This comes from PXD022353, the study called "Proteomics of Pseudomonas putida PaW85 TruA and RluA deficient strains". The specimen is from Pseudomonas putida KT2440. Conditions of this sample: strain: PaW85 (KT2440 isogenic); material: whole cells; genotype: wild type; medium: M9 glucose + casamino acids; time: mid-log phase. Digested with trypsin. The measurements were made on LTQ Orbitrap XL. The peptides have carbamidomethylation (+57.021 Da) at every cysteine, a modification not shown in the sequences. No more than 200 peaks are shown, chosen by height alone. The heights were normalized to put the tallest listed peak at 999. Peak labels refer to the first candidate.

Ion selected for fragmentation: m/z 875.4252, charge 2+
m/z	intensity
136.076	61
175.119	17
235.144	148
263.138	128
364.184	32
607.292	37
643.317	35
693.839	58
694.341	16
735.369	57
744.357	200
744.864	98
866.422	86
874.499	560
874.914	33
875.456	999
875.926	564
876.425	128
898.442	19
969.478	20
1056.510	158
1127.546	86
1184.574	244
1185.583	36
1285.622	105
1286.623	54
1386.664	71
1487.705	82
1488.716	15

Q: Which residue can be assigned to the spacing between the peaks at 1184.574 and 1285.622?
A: Gap of 101.048 observed, consistent with residue mass 101.048 for threonine (T).

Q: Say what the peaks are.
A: 136.076 [Imm-Y], 175.119 [y1], 235.144 [a2], 263.138 [b2], 364.184 [b3], 607.292 [y5], 643.317 [y12²⁺], 693.839 [y13²⁺], 694.341 [y13²⁺ 13C], 735.369 [y6], 744.357 [y14²⁺], 744.864 [y14²⁺ 13C], 866.422 [parent-H2O²⁺], 898.442 [y7], 969.478 [y8], 1056.510 [y9], 1127.546 [y10], 1184.574 [y11], 1185.583 [y11 13C], 1285.622 [y12], 1286.623 [y12 13C], 1386.664 [y13], 1487.705 [y14], 1488.716 [y14 13C]

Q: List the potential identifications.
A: VYTTTGASAYKTEAMR - 99%

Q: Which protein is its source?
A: Threonine ammonia-lyase / dehydratase (PP_3191, Q88I11), residues 129 to 144.

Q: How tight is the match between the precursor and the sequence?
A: -2.6 ppm, based on a calculated m/z of 875.4274.

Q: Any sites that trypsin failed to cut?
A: Missed cleavages: 1; C-terminal to K11.

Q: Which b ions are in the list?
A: b2 and b3.